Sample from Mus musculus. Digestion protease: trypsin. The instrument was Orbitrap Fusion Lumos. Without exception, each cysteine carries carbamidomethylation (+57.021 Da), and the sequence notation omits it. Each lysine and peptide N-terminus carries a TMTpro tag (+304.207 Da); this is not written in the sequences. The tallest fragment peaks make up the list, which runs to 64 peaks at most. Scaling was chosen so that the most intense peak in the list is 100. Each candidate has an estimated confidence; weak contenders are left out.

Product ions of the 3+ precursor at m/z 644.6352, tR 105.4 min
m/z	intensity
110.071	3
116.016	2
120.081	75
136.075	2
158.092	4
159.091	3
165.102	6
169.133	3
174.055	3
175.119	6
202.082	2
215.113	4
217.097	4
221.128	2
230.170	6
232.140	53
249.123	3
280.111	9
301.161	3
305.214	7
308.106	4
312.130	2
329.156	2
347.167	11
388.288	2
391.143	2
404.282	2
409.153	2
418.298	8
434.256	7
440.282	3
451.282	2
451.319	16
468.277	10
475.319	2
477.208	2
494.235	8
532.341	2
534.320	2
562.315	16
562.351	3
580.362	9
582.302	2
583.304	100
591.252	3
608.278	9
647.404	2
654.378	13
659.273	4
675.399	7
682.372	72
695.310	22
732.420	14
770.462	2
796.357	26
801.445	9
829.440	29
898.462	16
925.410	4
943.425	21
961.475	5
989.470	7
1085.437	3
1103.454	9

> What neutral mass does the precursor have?
Computed: 1930.884 Da. Method: (m/z − 1.00728) × 3.

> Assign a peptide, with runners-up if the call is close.
1. YDVFCFTSNFN[Deamidated]GR [firm]

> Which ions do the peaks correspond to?
m/z 120.081: imm. F
m/z 136.075: imm. Y
m/z 158.092: y1-NH3
m/z 175.119: y1
m/z 202.082: int(SN)
m/z 215.113: y2-NH3
m/z 221.128: int(FT-CO)
m/z 232.140: y2
m/z 249.123: int(FT)
m/z 280.111: int(FC-CO)
m/z 305.214: tag ion
m/z 308.106: int(FC)
m/z 329.156: y3-H2O
m/z 347.167: y3
m/z 391.143: int(CFT-H2O)
m/z 409.153: int(CFT)
m/z 440.282: a1
m/z 468.277: b1
m/z 477.208: y4-NH3
m/z 494.235: y4
m/z 583.304: b2
m/z 591.252: y5-NH3
m/z 608.278: y5
m/z 654.378: a3
m/z 682.372: b3
m/z 695.310: y6
m/z 796.357: y7
m/z 801.445: a4
m/z 829.440: b4
m/z 925.410: y8-H2O
m/z 943.425: y8
m/z 961.475: a5
m/z 989.470: b5
m/z 1085.437: y9-H2O
m/z 1103.454: y9

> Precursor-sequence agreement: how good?
Referenced to the computed m/z of 644.6354, the error is -0.3 ppm.

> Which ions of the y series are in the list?
y1, y2, y3, y4, y5, y6, y7, y8 and y9.

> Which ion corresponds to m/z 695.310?
The annotation at m/z 695.310 is y6, which stands for the last 6 residues (SNFNGR), charge 1+.

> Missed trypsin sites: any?
No missed cleavages.